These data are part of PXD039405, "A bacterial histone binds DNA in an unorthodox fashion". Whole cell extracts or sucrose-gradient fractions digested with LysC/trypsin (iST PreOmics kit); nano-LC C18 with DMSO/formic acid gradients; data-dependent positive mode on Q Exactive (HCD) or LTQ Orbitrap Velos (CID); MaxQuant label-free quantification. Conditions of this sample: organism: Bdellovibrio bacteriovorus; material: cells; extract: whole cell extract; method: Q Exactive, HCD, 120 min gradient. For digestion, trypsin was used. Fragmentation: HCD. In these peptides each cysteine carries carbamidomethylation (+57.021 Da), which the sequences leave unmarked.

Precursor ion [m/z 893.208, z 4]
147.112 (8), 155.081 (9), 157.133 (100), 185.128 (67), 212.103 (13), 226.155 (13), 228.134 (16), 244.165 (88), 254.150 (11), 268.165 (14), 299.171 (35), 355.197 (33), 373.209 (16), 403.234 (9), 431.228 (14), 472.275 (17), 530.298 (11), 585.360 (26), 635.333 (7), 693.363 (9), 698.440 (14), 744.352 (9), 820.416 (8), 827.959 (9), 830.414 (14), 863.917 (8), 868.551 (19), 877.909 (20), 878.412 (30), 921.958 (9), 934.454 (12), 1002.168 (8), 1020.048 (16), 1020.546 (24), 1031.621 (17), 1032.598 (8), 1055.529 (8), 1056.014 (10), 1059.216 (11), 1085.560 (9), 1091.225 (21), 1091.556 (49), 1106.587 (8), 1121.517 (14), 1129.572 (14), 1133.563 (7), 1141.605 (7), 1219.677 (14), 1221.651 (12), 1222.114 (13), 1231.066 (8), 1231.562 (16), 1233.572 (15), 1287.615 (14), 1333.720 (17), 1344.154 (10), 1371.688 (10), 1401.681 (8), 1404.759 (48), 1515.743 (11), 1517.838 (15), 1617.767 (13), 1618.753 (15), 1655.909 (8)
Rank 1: ALNPGLYVYHCATAPVGMHIANGMYGLILVEPK (confidence 0.99)
Calculated mass: 3568.8033 Da; Bond coverage: 19 of 32; Order not shown by the fragments: A1-L2, P4-L6, Y7-V8, Y9-C11, A12-A14, P15-M18, G23-M24, G26-L27
Identified fragments: y1 (147.112), y2 (244.165), y3 (373.209), y4 (472.275), y5 (585.360), y6 (698.440), y8 (868.551), y9 (1031.621), y11 (1219.677), y12 (1333.720), y13 (1404.759), y14 (1517.838), y15^2 (827.959), y19^2 (1020.048), y22^2 (1141.605), y25^2 (1371.688), y27^3 (1002.168), y30^3 (1091.225), b2 (185.128), b3 (299.171), y2-H2O (226.155), y3-H2O (355.197), a2 (157.133), internal-PG (155.081), internal-NP (212.103), internal-LN (228.134), internal-PVG (254.150), internal-PGL (268.165), internal-PGLY (431.228), internal-PGLYV (530.298), internal-PVGMHI (635.333), internal-PGLYVY (693.363), y19^2 13C (1020.546), y30^3 13C (1091.556)